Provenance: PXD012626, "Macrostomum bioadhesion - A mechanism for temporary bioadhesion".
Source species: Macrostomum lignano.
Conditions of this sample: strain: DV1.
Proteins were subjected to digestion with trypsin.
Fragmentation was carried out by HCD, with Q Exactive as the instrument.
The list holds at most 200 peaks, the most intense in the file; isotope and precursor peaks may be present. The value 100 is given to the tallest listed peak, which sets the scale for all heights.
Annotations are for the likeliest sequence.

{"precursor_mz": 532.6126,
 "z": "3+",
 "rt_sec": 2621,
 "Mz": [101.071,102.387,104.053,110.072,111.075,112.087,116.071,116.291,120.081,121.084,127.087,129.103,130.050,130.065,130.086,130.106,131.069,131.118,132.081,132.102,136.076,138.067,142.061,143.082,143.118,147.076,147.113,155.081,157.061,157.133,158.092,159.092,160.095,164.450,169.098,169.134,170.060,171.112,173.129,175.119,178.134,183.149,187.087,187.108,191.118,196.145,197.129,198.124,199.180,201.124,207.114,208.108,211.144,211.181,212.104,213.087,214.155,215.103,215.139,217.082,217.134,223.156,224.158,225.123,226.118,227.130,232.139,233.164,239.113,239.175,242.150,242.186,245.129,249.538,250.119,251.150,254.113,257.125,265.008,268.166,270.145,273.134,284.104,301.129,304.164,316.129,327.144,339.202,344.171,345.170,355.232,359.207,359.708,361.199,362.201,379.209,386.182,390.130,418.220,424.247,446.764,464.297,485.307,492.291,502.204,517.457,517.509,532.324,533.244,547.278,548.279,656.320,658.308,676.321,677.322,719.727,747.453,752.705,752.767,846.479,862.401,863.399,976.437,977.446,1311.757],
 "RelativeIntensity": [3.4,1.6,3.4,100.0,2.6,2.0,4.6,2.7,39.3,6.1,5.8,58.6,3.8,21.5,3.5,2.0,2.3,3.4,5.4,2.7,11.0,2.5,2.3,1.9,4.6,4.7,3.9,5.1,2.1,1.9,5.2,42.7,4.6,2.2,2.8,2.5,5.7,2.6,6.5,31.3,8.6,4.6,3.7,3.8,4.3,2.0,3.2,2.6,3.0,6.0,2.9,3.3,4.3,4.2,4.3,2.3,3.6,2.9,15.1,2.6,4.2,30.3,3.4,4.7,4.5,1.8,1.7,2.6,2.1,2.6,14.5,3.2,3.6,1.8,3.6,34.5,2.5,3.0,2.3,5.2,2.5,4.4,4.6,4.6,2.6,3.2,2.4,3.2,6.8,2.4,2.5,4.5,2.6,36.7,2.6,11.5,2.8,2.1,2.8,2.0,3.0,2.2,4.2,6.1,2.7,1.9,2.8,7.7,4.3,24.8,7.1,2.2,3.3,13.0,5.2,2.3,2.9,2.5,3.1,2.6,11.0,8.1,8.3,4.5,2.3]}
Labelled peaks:
m/z 175.119: y1 +R
m/z 361.199: y2 +W
m/z 547.278: y3 +W
m/z 676.321: y4 +E
m/z 862.401: y5 +W
m/z 976.437: y6 +N
m/z 251.150: b2 +HL
m/z 379.209: b3 +Q
m/z 492.291: b4 +L
m/z 158.092: y1-NH3
m/z 344.171: y2-NH3
m/z 658.308: y4-H2O
m/z 359.207: b6-NH3^2
m/z 223.156: a2
m/z 464.297: a4
m/z 214.155: internal-LQ-CO
m/z 242.150: internal-LQ
m/z 242.186: internal-LK
m/z 273.134: internal-NW-CO
m/z 301.129: internal-NW
m/z 316.129: internal-WE
m/z 355.232: internal-LQL
m/z 101.071: imm Q
m/z 110.072: imm H
m/z 112.087: imm R-NH3
m/z 159.092: imm W
m/z 111.075: imm H iso1
m/z 160.095: imm W iso1
m/z 224.158: a2 iso1
m/z 359.708: b6-NH3^2 iso1
m/z 362.201: y2 iso1
m/z 548.279: y3 iso1
m/z 677.322: y4 iso1
m/z 863.399: y5 iso1
m/z 977.446: y6 iso1
Hits:
#1 HLQLKNWEWWR: 99%
Mods: none
Chemical formula: C77H106N22O16
Monoisotopic mass: 1594.8157 Da
Precursor mass error: +0.2 ppm
Neutral mass: 1594.816 Da
Order not fixed by the main ion series: H1-L2